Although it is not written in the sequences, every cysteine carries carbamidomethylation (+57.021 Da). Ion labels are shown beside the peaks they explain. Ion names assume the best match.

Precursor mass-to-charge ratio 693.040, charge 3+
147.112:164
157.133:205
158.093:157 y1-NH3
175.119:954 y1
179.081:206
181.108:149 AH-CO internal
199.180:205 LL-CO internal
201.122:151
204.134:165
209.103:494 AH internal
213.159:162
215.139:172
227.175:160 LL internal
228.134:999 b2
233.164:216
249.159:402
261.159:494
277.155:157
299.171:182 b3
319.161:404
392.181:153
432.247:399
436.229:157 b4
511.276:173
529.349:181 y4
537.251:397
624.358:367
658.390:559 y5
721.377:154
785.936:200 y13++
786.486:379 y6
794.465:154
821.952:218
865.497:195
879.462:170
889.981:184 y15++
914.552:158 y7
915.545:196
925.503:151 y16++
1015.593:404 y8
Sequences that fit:
#1 [Carbamyl]-ALAHALQENATQKEQLLR: 99%
Modified residues: carbamylation on the N-terminus; Monoisotopic mass: 2076.1076 Da; Matched intensity: 51%; Order not fixed by the main ion series: A1-L2, L6-A10, Q15-L17

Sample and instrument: Species of origin: Homo sapiens. Experimental condition: material: lung tissue; clinical group: lung squamous cell carcinoma tumor; method: label-free LC-MS/MS, Q Exactive, basic reversed-phase fractionation; fraction: bRPLC fraction 10. Spectra were acquired by HCD fragmentation.